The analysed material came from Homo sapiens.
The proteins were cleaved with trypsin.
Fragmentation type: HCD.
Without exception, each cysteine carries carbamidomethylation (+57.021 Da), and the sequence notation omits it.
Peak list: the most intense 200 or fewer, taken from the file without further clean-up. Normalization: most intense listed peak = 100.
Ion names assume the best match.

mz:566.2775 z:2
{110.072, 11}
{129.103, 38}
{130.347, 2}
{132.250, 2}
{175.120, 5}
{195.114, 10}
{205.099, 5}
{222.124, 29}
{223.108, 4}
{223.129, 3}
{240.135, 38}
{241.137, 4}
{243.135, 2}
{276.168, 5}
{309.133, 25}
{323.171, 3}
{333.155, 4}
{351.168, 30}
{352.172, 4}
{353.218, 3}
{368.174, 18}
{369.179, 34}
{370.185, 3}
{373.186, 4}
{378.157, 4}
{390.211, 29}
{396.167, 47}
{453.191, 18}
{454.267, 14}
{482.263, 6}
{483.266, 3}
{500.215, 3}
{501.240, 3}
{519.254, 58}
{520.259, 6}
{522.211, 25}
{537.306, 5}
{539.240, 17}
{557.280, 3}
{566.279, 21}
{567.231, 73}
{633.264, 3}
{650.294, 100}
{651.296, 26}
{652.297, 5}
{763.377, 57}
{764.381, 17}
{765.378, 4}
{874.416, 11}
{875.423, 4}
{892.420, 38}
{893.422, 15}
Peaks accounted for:
* 175.12 = y1
* 276.17 = y2
* 390.21 = y3
* 519.25 = y4
* 650.29 = y5
* 763.38 = y6
* 892.42 = y7
* 240.14 = b2
* 369.18 = b3
* 482.26 = b4
* 373.19 = y3-NH3
* 501.24 = y4-H2O
* 633.26 = y5-NH3
* 874.42 = y7-H2O
* 222.12 = b2-H2O
* 223.11 = b2-NH3
* 351.17 = b3-H2O
* 454.27 = a4
* 557.28 = parent-H2O^2+
* 566.28 = parent^2+
* 243.14 = int. EL
* 223.13 = b2-H2O 13C
* 241.14 = b2 13C
* 352.17 = b3-H2O 13C
* 370.19 = b3 13C
* 483.27 = b4 13C
* 520.26 = y4 13C
* 651.30 = y5 13C
* 652.30 = y5 13C2
* 764.38 = y6 13C
* 765.38 = y6 13C2
* 875.42 = y7-H2O 13C
* 893.42 = y7 13C
Call: [-17.0265]-QKELMENTR - 99%
Mods: cyclisation to pyroglutamate on the N-terminus | Elemental formula: C46H78N14O17S | Mass error: +1.3 ppm | Matched intensity: 65% | Backbone bonds with an ion: 7 of 8 | Protein match: Cilia- and flagella-associated protein 53 (CFAP53, Q96M91) | Location: 223-231 | Taxon: Homo sapiens | Neutral mass: 1130.540 Da